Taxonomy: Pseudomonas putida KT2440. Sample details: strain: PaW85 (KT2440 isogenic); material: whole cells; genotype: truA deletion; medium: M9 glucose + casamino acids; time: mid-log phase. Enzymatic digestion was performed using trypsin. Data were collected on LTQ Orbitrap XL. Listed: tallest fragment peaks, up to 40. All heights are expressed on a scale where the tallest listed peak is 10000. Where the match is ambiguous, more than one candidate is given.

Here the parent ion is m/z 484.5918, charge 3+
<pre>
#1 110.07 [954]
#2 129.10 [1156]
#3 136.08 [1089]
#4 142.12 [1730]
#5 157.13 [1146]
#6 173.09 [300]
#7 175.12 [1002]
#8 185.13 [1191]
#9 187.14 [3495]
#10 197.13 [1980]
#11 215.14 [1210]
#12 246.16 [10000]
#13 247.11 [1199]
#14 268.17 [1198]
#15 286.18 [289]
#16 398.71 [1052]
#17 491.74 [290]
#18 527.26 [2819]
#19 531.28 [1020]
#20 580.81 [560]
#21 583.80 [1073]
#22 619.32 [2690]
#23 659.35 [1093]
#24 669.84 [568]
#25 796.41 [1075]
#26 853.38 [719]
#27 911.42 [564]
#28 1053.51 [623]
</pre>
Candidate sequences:
1. LTALAADHQAVDAR	99%
PTMs: none; Elemental formula: C61H102N20O21; Precursor mass error: +0.5 ppm; Backbone bonds with an ion: 11 of 13; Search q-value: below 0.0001
Interpreted peaks:
mz,ion
110.07,Imm-H
157.13,int(AL-CO)
173.09,int(TA)
175.12,y1+
185.13,int(AL)
187.14,a2+
197.13,b2-H2O+
215.14,b2+
246.16,y2+
268.17,b3-H2O+
286.18,b3+
398.71,y7++
491.74,y9++
527.26,y10++
531.28,y5+
583.80,y11++
619.32,y12++
659.35,y6+
669.84,y13++
796.41,y7+
911.42,y8+
1053.51,y10+